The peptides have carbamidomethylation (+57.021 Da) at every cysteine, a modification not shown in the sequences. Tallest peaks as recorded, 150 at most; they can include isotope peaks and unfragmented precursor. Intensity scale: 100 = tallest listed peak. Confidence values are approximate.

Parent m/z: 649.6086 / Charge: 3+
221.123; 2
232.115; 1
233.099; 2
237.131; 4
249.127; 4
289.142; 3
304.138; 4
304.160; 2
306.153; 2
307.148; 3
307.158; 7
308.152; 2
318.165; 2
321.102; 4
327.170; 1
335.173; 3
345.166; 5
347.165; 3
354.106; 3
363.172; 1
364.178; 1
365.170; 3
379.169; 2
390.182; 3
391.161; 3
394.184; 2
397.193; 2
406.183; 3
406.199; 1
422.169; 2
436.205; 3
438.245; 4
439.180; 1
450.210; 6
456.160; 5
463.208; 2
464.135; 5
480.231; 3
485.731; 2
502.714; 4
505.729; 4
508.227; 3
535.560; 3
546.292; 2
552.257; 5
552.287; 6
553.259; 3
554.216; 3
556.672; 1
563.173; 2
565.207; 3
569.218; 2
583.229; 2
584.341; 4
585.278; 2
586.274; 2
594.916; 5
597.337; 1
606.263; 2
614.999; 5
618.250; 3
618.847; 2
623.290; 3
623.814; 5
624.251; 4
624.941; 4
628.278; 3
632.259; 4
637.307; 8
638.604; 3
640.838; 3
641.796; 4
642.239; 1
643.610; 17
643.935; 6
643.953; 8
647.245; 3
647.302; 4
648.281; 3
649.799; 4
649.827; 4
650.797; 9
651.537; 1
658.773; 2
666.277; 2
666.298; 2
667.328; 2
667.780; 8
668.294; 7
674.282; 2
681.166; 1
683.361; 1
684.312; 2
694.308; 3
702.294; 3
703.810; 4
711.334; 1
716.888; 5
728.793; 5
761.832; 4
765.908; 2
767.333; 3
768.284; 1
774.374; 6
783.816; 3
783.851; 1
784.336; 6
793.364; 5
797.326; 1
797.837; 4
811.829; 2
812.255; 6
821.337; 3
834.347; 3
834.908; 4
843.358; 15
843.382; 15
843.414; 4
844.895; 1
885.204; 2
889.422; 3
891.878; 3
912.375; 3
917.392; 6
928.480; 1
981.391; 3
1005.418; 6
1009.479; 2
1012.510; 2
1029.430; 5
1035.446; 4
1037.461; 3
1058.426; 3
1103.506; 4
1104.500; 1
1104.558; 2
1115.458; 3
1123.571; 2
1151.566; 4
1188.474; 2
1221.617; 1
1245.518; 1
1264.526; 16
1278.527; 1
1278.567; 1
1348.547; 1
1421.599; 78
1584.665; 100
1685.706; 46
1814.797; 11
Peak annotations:
| m/z | ion |
|---|---|
| 307.148 | y2 |
| 422.169 | y3 |
| 637.307 | y5 |
| 774.374 | y6 |
| 502.714 | y8++ |
| 1103.506 | y9 |
| 552.257 | y9++ |
| 632.259 | y10++ |
| 667.780 | y11++ |
| 1421.599 | y12 |
| 1584.665 | y13 |
| 1685.706 | y14 |
| 843.358 | y14++ |
| 363.172 | b4 |
| 684.312 | b7 |
| 1058.426 | b10 |
| 379.169 | y6-NH3++ |
| 1245.518 | y10-H2O |
| 658.773 | y11-H2O++ |
| 702.294 | y12-H2O++ |
| 783.816 | y13-H2O++ |
| 834.347 | y14-H2O++ |
| 1814.797 | y15-H2O |
| 345.166 | b4-H2O |
| 508.227 | b5-H2O |
| 666.298 | b7-H2O |
| 811.829 | b15-H2O++ |
| 335.173 | a4 |
| 643.610 | prec-H2O+++ |
| 643.935 | prec-NH3+++ |
| 249.127 | int FT |
Candidate: GGFTYSACVDDHSKDCK
How sure: 99%
PTMs: only the fixed ones; Formula: C80H119N23O30S2; Theoretical neutral mass: 1945.7935 Da; Precursor mass error: +5.4 ppm; Intensity explained: 48%; Bond coverage: 12 of 16; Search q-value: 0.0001; Observed mass: 1945.804 Da; Order not fixed by the main ion series: G1-F3, S13-K14, C16-K17

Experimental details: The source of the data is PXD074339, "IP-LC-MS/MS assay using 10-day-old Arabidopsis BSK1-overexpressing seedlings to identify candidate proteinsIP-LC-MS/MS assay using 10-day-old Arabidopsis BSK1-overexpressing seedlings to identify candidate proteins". Material from Arabidopsis thaliana was analysed. The sample: material: seedlings; time: 10 days; extract: anti-GFP immunoprecipitation. Protease used: trypsin. Fragmentation by CID; spectra measured on timsTOF Pro.